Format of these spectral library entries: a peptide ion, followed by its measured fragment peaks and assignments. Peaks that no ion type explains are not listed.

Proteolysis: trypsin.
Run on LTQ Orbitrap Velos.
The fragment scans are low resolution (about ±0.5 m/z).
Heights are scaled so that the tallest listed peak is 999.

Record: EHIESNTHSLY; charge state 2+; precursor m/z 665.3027
- 249.0 ... 90 b2-H2O
- 267.1 ... 60 b2
- 362.1 ... 59 b3-H2O
- 380.2 ... 63 b3
- 491.2 ... 99 b4-H2O
- 509.3 ... 167 b4
- 518.3 ... 126 b9(2+)
- 519.3 ... 39 y4
- 565.9 ... 498 b10-H2O(2+)
- 574.9 ... 218 b10(2+)
- 602.4 ... 87 y5-H2O
- 620.3 ... 208 y5
- 621.3 ... 73 y5 isotope
- 656.3 ... 999 precursor-H2O(2+)
- 821.3 ... 93 y7
- 822.3 ... 51 y7 isotope
- 932.3 ... 36 y8-H2O
- 948.3 ... 41 b8
- 950.3 ... 160 y8
- 951.3 ... 68 y8 isotope
- 1063.4 ... 158 y9
- 1064.4 ... 90 y9 isotope
Confidence: almost certain

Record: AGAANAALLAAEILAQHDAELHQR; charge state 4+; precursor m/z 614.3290
- 439.2 ... 304 b6-NH3
- 716.1 ... 587 y12(2+)
- 725.5 ... 217 b16(2+) or a9
- 752.6 ... 999 y21(3+)
- 776.3 ... 658 y22(3+)
Confidence: highly likely